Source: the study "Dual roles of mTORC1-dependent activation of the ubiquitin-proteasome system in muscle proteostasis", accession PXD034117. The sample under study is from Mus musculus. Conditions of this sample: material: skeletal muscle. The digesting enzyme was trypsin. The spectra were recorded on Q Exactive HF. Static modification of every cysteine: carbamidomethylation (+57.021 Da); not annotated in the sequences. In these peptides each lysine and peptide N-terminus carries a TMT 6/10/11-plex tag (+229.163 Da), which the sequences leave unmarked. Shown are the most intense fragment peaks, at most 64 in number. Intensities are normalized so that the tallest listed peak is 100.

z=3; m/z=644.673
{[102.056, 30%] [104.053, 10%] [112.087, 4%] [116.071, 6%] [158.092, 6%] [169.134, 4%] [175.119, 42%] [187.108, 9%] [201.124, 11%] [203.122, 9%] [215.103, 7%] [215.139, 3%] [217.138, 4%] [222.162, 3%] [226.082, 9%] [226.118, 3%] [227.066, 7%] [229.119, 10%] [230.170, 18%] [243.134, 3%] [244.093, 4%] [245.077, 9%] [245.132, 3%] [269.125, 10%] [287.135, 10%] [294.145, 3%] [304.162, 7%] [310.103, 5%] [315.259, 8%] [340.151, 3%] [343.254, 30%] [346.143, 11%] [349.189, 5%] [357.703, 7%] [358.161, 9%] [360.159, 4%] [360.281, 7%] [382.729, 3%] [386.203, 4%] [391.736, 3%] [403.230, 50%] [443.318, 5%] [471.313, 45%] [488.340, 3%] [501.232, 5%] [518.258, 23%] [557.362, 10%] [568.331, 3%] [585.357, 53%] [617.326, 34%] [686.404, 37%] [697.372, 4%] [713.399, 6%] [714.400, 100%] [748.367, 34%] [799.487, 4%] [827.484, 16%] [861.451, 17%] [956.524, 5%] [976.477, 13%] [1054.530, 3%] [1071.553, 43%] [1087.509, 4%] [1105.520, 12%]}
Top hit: LQNEIEDLMVDVER
Est. probability: 0.99
Modifications: only the fixed ones
Theoretical neutral mass: 1930.9873 Da
Bonds covered: 13 of 13
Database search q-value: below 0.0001
Neutral mass: 1930.997 Da
Order not fixed by the main ion series: none
Fragment assignments:
175.119 → y1
304.162 → y2
403.230 → y3
518.258 → y4
617.326 → y5
748.367 → y6
861.451 → y7
976.477 → y8
1105.520 → y9
343.254 → b1
471.313 → b2
585.357 → b3
714.400 → b4
827.484 → b5
956.524 → b6
1071.553 → b7
158.092 → y1-NH3
287.135 → y2-NH3
386.203 → y3-NH3
501.232 → y4-NH3
1087.509 → y9-H2O
568.331 → b3-NH3
697.372 → b4-NH3
1054.530 → b7-NH3
315.259 → a1
443.318 → a2
557.362 → a3
686.404 → a4
799.487 → a5
187.108 → VD-CO internal
201.124 → DL-CO internal
215.103 → VD internal
215.139 → EI-CO internal
217.138 → LM-CO internal
226.082 → NE-H2O internal
227.066 → ED-H2O internal
229.119 → DL internal
243.134 → EI internal
244.093 → NE internal
245.077 → ED internal
245.132 → LM internal
340.151 → IED-H2O internal
346.143 → MVD internal
358.161 → IED internal
360.159 → DLM internal
102.056 → imm(E)
104.053 → imm(M)
112.087 → imm(R-NH3)
230.170 → whole tag